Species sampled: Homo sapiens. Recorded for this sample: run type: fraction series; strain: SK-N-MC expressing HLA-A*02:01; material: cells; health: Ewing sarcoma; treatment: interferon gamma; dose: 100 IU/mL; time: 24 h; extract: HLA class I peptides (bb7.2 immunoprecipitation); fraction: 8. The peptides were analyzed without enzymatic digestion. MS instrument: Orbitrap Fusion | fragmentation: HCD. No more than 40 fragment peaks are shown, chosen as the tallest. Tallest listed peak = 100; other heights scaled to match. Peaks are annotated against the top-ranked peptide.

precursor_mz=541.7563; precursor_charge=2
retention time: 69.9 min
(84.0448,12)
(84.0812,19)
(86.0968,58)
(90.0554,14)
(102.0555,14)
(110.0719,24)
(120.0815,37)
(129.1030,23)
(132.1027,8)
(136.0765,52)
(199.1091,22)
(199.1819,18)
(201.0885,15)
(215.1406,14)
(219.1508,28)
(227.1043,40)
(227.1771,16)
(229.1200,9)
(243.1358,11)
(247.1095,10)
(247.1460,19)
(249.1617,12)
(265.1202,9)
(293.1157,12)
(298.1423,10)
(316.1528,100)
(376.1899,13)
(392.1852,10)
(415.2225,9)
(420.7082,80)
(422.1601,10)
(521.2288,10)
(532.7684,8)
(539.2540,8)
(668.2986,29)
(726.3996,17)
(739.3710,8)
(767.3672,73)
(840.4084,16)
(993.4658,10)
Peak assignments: 90.06 [y1 +A]; 316.15 [y3 +PE]; 415.22 [y4 +V]; 247.15 [b2 +FV]; 376.19 [b3 +E]; 539.25 [b4 +Y]; 668.30 [b5 +E]; 767.37 [b6 +V]; 993.47 [b8 +PE]; 201.09 [y2-H2O]; 298.14 [y3-H2O]; 219.15 [a2]; 739.37 [a6]; 199.11 [internal PE-CO]; 227.10 [internal PE]; 229.12 [internal VE]; 265.12 [internal EY-CO]; 293.12 [internal EY]; 392.19 [internal VEY]; 422.16 [internal EYE]; 521.23 [internal VEYE]; 84.04 [immonium E-H2O]; 102.06 [immonium E]; 120.08 [immonium F]; 136.08 [immonium Y]
Peptide: FVEYEVPEA
Chance of being right: 0.99
Mods: none
Elemental formula: C51H71N9O17
Calculated mass: 1081.4968 Da
Share of listed intensity explained: 63%
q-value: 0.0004
Observed mass: 1081.498 Da